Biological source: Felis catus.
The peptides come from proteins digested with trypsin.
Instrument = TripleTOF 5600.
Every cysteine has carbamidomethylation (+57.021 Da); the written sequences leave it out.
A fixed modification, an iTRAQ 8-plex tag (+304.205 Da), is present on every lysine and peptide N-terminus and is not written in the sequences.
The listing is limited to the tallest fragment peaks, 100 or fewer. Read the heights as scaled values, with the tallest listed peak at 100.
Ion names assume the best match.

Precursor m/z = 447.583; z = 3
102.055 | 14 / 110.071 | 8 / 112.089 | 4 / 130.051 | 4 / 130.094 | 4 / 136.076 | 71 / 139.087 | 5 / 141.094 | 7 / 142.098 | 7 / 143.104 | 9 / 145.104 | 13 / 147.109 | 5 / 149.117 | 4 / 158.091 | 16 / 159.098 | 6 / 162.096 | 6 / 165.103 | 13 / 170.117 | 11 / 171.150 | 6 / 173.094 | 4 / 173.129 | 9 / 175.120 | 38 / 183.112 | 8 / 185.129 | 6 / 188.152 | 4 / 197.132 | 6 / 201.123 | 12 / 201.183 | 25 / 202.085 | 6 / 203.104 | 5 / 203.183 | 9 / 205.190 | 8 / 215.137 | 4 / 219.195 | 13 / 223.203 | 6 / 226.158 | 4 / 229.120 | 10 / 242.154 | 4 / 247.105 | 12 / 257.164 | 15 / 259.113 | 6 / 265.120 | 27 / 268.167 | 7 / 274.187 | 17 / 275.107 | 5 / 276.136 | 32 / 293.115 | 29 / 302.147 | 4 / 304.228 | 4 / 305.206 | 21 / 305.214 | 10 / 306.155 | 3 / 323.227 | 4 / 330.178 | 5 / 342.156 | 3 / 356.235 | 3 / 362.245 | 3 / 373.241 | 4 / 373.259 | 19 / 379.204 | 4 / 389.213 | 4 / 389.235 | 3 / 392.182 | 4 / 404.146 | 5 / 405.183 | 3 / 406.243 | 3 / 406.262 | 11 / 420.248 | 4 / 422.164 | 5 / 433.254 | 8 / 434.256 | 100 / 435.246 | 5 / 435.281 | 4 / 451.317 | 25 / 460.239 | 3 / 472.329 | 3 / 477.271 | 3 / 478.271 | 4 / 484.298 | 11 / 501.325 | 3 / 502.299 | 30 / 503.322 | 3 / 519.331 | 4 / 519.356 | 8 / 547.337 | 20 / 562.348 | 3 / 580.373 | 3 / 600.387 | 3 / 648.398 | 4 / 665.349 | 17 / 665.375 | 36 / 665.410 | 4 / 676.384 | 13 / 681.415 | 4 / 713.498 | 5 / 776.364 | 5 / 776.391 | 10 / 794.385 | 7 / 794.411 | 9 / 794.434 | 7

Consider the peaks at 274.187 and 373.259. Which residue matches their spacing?
gap=99.072; residue=valine (V); residue mass=99.068

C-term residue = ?
R = arginine.

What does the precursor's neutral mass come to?
That works out to 1339.727 Da: (m/z − 1.00728) × 3.

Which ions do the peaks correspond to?
y1 +R = 175.120 | y2 +V = 274.187 | y3 +V = 373.259 | y4 +E = 502.299 | y5 +Y = 665.375 | y6 +E = 794.411 | b1 +E = 434.256 | b2 +I = 547.337 | b3 +E = 676.384 | y1-NH3 = 158.091 | y2-NH3 = 257.164 | y3-NH3 = 356.235 | y6-H2O = 776.391 | a1 = 406.262 | a3 = 648.398 | int(YEV) = 392.182 | Imm-E = 102.055 | Imm-Y = 136.076 | tag ion = 305.214

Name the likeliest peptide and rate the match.
EIEYEVVR
Est. probability: 99%

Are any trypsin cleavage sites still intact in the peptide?
Zero missed sites.

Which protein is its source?
Dihydroorotase (CAD, A0ABI7X9Q7), residues 599 to 606 (not unique: other genes encoding it, 1).

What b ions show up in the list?
b1, b2 and b3.

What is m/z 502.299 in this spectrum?
The peak at m/z 502.299 is y4: the last 4 residues (EVVR), charge 1+.